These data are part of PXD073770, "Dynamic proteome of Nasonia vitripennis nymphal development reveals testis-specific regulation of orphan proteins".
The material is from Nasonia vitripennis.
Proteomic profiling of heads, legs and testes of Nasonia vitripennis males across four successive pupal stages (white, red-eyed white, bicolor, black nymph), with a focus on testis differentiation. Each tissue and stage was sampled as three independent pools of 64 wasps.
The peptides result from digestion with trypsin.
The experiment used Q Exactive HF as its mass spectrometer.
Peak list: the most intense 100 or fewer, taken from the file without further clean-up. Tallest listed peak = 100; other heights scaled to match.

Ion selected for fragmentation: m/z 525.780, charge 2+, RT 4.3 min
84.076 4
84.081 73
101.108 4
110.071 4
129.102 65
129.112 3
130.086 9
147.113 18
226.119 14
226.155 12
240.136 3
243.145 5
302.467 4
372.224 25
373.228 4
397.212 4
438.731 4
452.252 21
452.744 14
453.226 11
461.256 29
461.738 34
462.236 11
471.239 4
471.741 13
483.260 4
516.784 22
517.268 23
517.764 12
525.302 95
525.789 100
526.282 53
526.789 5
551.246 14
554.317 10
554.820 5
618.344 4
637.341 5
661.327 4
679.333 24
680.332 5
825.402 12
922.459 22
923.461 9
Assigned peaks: 147.113 is y1+ +K; 372.224 is y3+ +PQ; 637.341 is y5+ +HQ; 825.402 is y7+ +GM; 922.459 is y8+ +P; 226.155 is b2+ +KP; 679.333 is b6+; 129.102 is y1-H2O+; 130.086 is y1-NH3+; 483.260 is y4-NH3+; 661.327 is b6-H2O+; 101.108 is a1+; 517.268 is precursor-NH3++; 226.119 is internal-QP; 84.081 is K-NH3 immonium; 110.071 is H immonium; 373.228 is y3+ 13C; 680.332 is b6+ 13C; 923.461 is y8+ 13C
Rank 1: KPGMHQPQK
Conf.: 99%
Mods: none
Theoretical neutral mass: 1049.5440 Da
Cleavages seen: 5 of 8
Protein: T-complex protein 1 subunit beta (A0A7M7LNN9)
Position in protein: 222-230
Taxon: Nasonia vitripennis
Neutral mass: 1049.545 Da
Order not shown by the fragments: G3-M4, H5-Q6, P7-Q8